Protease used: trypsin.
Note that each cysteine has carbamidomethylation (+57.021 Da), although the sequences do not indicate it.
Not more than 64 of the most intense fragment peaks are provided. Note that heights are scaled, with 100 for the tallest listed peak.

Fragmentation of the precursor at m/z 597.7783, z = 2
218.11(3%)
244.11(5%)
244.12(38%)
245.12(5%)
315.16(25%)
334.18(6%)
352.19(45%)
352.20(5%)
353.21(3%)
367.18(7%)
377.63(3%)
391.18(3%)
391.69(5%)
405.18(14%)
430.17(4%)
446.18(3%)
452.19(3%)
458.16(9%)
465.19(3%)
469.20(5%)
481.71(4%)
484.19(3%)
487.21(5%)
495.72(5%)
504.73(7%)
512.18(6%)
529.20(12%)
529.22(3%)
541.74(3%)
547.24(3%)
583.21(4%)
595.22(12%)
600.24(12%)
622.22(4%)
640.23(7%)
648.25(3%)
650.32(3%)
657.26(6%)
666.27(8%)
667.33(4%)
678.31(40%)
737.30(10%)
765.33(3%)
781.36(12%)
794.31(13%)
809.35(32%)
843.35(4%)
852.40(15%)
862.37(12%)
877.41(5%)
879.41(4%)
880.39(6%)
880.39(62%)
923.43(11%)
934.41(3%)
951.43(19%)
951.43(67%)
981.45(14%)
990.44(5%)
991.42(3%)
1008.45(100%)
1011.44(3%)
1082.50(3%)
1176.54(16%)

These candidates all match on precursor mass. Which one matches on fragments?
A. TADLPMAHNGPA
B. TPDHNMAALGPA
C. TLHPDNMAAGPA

Answer: C

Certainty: 0.99
Peak identities: 244.12 y(3) | 315.16 y(4) | 334.18 b(3)-H2O | 352.19 b(3) | 405.18 b(7)^2+ | 458.16 PDNM internal | 481.71 y(10)-H2O^2+ | 495.72 b(10)-H2O^2+ | 504.73 b(10)^2+ | 529.20 PDNMA internal | 600.24 PDNMAA internal | 650.32 a(6) | 678.31 b(6) | 781.36 a(7) | 809.35 b(7) | 843.35 y(9) | 852.40 a(8) | 862.37 b(8)-H2O | 880.39 b(8) | 923.43 a(9) | 934.41 b(9)-NH3 | 951.43 b(9) | 990.44 b(10)-H2O | 991.42 b(10)-NH3 | 1008.45 b(10)